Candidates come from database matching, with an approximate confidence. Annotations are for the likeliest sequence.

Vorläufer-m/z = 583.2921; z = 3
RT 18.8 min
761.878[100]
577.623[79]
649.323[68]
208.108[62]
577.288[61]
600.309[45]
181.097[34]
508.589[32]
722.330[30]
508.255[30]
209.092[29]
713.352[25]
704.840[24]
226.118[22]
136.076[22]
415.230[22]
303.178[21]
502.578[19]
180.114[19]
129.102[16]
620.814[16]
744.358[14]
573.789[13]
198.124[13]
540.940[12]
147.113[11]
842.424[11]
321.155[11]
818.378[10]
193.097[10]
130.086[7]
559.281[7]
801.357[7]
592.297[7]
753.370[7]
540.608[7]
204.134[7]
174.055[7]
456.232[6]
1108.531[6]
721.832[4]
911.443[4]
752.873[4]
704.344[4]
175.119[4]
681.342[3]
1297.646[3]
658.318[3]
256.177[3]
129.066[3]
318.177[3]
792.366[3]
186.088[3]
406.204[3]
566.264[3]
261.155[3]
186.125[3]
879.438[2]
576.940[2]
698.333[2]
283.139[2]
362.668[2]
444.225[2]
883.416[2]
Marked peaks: 129.10: y1-H2O, 130.09: y1-NH3, 147.11: y1, 186.09: int. QG, 186.13: y2-H2O, 198.12: a2, 204.13: y2, 208.11: b2-H2O, 209.09: b2-NH3, 226.12: b2, 261.16: y3, 283.14: int. PQG, 318.18: y4, 415.23: y5, 508.26: b5, 540.61: y17³⁺, 540.94: y17³⁺ iso1, 559.28: y7, 577.29: precursor-H2O³⁺, 577.62: precursor-H2O³⁺ iso1, 592.30: y12²⁺, 620.81: y13²⁺, 649.32: y14²⁺, 658.32: b13-H2O²⁺, 704.34: y15-H2O²⁺, 704.84: y15-NH3²⁺, 713.35: y15²⁺, 744.36: b15²⁺, 752.87: y16-H2O²⁺, 753.37: y16-NH3²⁺, 761.88: y16²⁺, 1297.65: y14
Possible peptides:
1) QPPQGGGQRPWGSPGGGK, 0.99
Modified residues: none
Formula: C75H114N26O23
Precursor mass error: -0.3 ppm
Bonds covered: 12 of 17
Protein: Protein HflK (Pden_3670, A1B893)
Residues: 19-36
Taxon: Paracoccus denitrificans
Neutral mass: 1746.854 Da
Stretches of unproven order: G7-W11, G12-S13

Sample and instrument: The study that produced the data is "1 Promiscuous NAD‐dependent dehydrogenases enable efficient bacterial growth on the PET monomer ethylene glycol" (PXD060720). organism=Paracoccus denitrificans SD1. Peptides were produced with trypsin as the protease. Precursors were fragmented using HCD; instrument: Orbitrap Exploris 480.